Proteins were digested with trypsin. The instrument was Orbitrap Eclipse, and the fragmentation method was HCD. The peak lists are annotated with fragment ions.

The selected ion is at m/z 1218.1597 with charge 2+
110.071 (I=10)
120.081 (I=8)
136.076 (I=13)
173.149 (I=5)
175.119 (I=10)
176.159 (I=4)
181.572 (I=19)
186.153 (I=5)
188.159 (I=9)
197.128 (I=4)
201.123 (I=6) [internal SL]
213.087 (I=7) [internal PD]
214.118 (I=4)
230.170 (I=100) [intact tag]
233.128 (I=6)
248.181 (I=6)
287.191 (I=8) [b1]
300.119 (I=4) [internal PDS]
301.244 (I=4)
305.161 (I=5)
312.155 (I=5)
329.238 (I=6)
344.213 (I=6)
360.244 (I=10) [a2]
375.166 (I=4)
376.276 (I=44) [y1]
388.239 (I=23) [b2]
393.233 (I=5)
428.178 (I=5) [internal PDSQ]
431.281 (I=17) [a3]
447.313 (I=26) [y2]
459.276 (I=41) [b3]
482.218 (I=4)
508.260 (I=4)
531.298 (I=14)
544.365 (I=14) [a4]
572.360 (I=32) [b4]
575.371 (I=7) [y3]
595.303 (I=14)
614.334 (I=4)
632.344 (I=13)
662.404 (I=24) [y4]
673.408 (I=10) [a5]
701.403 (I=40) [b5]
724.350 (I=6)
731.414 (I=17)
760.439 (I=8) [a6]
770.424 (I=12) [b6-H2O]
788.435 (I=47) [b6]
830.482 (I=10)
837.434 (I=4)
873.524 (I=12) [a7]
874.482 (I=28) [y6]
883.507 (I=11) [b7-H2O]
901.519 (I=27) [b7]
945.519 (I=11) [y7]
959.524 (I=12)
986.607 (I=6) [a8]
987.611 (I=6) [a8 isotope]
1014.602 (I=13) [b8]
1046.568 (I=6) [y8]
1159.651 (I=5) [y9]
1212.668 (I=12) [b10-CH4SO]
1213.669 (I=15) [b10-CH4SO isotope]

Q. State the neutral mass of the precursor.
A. First m/z − 1.00728, then × 2: 2434.305 Da.

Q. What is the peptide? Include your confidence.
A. (tmt)-GTALESLIM(ox)DITAPDSQAK(tmt) 99%

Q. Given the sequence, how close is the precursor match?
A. The calculated m/z is 1218.1588, so the error is +0.7 ppm.

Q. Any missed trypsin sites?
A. Zero missed sites.

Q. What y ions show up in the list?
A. y1, y2, y3, y4, y6, y7, y8 and y9.

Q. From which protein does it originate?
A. Microtubule-actin cross-linking factor 1, isoforms 1/2/3/4 (Macf1, Q9QXZ0), residues 4352 to 4370.